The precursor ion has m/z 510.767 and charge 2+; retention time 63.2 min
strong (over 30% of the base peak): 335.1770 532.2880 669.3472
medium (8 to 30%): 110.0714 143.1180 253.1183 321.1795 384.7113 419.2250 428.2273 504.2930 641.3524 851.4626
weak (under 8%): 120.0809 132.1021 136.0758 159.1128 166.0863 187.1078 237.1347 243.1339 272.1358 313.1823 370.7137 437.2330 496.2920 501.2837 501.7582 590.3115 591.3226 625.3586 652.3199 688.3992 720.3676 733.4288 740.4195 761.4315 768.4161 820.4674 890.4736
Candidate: RDFIHVSF - confident
Calculated mass: 1019.5189 Da | Backbone bonds with an ion: 5 of 7 | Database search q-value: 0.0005 | Residues whose order the peaks leave open: R1-D2, F3-I4
Ions assigned:
166.0863	y1
253.1183	y2
272.1358	b2
532.2880	b4
669.3472	b5
335.1770	b5 2+
768.4161	b6
384.7113	b6 2+
428.2273	b7 2+
652.3199	b5-NH3
419.2250	b7-H2O 2+
504.2930	a4
641.3524	a5
740.4195	a6
501.7582	prec-H2O 2+
159.1128	internal VS-CO
187.1078	internal VS
237.1347	internal HV
110.0714	Imm-H
120.0809	Imm-F
Apparently also in the isolation window: GLYGRTIEL/2 at m/z 511.29, with y1 132.1021, y6 688.3992, b7 761.4315, y7 851.4626, b8 890.4736

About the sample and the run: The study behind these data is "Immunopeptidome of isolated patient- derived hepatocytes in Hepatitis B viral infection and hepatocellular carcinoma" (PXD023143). Organism of origin: Homo sapiens. Recorded for this sample: extract: HLA-I bound peptides (immunoprecipitation). Peptides analyzed as is, no protease digest. The measurements used Orbitrap Fusion Lumos as the mass spectrometer and HCD for fragmentation.